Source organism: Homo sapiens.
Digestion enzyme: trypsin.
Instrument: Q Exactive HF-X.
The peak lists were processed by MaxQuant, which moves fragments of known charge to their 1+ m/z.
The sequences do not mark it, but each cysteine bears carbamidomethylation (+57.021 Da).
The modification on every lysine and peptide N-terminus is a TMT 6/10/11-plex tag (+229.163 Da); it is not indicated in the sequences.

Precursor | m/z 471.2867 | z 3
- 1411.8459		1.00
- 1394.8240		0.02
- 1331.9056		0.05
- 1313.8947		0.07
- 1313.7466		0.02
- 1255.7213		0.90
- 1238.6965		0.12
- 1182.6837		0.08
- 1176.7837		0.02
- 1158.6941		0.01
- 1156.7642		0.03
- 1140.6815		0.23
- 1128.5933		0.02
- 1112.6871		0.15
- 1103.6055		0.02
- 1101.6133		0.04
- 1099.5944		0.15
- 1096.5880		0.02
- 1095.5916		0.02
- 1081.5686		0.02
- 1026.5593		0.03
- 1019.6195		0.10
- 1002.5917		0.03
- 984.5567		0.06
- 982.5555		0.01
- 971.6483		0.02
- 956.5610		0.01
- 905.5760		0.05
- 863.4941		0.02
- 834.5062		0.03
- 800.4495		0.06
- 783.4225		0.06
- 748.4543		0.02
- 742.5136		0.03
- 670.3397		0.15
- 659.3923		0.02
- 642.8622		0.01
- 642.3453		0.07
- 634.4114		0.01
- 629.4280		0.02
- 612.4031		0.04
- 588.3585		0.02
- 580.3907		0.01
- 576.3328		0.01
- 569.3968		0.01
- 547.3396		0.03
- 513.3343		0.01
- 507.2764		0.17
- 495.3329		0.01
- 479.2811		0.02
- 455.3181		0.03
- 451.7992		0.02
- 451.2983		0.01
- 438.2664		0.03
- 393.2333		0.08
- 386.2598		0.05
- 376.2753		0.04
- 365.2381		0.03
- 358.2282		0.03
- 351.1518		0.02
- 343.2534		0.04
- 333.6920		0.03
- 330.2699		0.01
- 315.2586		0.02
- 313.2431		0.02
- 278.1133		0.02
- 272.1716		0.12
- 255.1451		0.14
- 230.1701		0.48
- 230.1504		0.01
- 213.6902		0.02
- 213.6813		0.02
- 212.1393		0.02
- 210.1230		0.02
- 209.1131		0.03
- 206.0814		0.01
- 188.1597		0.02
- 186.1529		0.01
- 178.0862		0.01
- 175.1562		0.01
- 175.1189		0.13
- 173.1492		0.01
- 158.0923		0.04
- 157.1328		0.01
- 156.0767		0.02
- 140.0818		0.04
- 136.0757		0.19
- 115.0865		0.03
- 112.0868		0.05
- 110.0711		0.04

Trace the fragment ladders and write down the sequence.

The precursor at m/z 471.2867 with charge 3+ has a neutral mass of 1410.838 Da.

Starting from water plus a proton (19.018), the y series reads from the C-terminus:
y1 175.1189: +156.1011 = R
y2 272.1716: +97.0527 = P
y3 629.4280: +357.2564 = K(+229.16)
y4 742.5136: +113.0856 = L/I
y5 905.5760: +163.0624 = Y
y6 1019.6195: +114.0435 = N
Remainder from the last y ion to MH+: 392.23 = Y with the terminal +229.16

b ladder as read from the N-terminus, with a proton (1.007) as the base:
b1 393.2333: +392.2260 = Y with the terminal +229.16
b2 507.2764: +114.0431 = N
b3 670.3397: +163.0633 = Y
b4 783.4225: +113.0828 = L/I
b5 1140.6815: +357.2590 = K(+229.16)
Delta mass, final b ion to full peptide (MH+ minus water): 253.15 = a gap that could be P + R

Peptide matched to the spectrum: YNYLKPR, computed mass 1410.839 Da. The mass differences alone cannot distinguish L from I.

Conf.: very high
What each peak is: immonium R-NH3 112.0868; immonium Y 136.0757; y1-NH3 158.0923; y1 175.1189; whole tag 230.1701; y2-NH3 255.1451; y2 272.1716; a1 365.2381; b1 393.2333; a2 479.2811; b2 507.2764; y3-NH3 612.4031; y3 629.4280; int YLK 634.4114; a3 642.3453; b3 670.3397; y4 742.5136; int NYLK 748.4543; b4 783.4225; y5 905.5760; y6-NH3 1002.5917; y6 1019.6195; a5 1112.6871; b5 1140.6815; parent 1411.8459